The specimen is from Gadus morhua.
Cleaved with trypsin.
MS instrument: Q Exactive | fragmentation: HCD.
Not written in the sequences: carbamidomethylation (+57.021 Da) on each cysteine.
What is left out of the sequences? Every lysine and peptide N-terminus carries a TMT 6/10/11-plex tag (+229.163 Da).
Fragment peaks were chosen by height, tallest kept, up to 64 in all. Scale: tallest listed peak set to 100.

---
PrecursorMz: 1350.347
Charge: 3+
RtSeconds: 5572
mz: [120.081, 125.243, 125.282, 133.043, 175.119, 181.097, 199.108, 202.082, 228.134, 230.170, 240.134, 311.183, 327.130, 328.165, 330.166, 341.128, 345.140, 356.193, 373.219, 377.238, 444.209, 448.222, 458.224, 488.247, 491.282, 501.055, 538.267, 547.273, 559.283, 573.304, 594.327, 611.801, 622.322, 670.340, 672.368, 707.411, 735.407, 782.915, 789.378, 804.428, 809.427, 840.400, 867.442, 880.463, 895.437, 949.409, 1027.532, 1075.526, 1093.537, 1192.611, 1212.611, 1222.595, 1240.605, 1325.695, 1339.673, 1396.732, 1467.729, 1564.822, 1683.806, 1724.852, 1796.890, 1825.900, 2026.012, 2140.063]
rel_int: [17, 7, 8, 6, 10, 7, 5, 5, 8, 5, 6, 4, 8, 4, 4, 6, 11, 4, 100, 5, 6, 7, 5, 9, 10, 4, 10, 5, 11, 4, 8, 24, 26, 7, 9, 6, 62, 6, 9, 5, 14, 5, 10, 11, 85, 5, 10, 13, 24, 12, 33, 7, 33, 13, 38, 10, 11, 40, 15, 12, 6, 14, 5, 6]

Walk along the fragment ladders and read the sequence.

Precursor m/z 1350.347, charge 3+, neutral mass 4048.019 Da.

y series, C-terminal residue first, counted from water plus a proton (19.018):
y1 175.119: +156.101 = R
y3 373.219: +198.100 = possibly P + T
y4 488.247: +115.028 = D
y5 559.283: +71.036 = A
y6 672.368: +113.085 = L/I
y7 809.427: +137.059 = H
y8 880.463: +71.036 = A
y9 1027.532: +147.069 = F
y11 1212.611: +185.079 = possibly A + N, or G + Q
y12 1325.695: +113.084 = L/I
y13 1396.732: +71.037 = A
y15 1564.822: +168.090 = possibly A + P
y16 1724.852: +160.030 = C(+57.02)
y17 1825.900: +101.048 = T
y19 2026.012: +200.112 = possibly L/I + S, or T + V
y20 2140.063: +114.051 = N
From the last y ion to the intact peptide (MH+): 1908.96 = unidentified residues

In the b series, reading runs from the N-terminus and begins at a proton (1.007):
b1 377.238: +376.231 = F with the terminal +229.16
b2 491.282: +114.044 = N
b3 622.322: +131.040 = M
b4 735.407: +113.085 = L/I
b5 895.437: +160.030 = C(+57.02)
b7 1093.537: +198.100 = possibly P + T
b8 1240.605: +147.068 = F
b9 1339.673: +99.068 = V
b10 1467.729: +128.056 = Q
b12 1683.806: +216.077 = possibly D + T, or E + S
b13 1796.890: +113.084 = L/I

The complement of y 2140.063 lies 113.08 from b 1796.890: L/I

These singly charged ions give only part of the sequence: FNMLC<gap 198.100>FVQ<gap 216.077>LLN<gap 200.112>TC<gap 168.090>AL<gap 185.079>FAHLAD<gap 198.100>R. Read L as L or I.

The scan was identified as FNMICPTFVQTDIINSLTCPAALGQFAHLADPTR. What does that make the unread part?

198.100 = PT (calculated 198.100)
216.077 = TD (calculated 216.075)
200.112 = SL (calculated 200.116)
168.090 = PA (calculated 168.090)
185.079 = GQ (calculated 185.080)
198.100 = PT (calculated 198.100)
Total: 4048.021 Da calculated, 4048.019 Da from the precursor.

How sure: 0.99
Assigned peaks: {"immonium F": 120.081, "immonium C(cam)": 133.043, "y1": 175.119, "internal PT-H2O": 181.097, "internal PT": 199.108, "internal NS": 202.082, "internal VQ": 228.134, "tag ion": 230.170, "internal PAA": 240.134, "internal QTD-H2O": 327.130, "internal TDI": 330.166, "internal QTD": 345.140, "y3-NH3": 356.193, "y3": 373.219, "b1": 377.238, "internal VQTD": 444.209, "internal QTDI": 458.224, "y4": 488.247, "b2": 491.282, "y5": 559.283, "internal PTFVQ": 573.304, "a3": 594.327, "b3": 622.322, "y6": 672.368, "a4": 707.411, "b4": 735.407, "y15++": 782.915, "y7": 809.427, "a5": 867.442, "y8": 880.463, "b5": 895.437, "y9": 1027.532, "b7-H2O": 1075.526, "b7": 1093.537, "y11": 1212.611, "b8-H2O": 1222.595, "b8": 1240.605, "y12": 1325.695, "b9": 1339.673, "y13": 1396.732, "b10": 1467.729, "y15": 1564.822, "b12": 1683.806, "y16": 1724.852, "b13": 1796.890, "y17": 1825.900, "y19": 2026.012, "y20": 2140.063}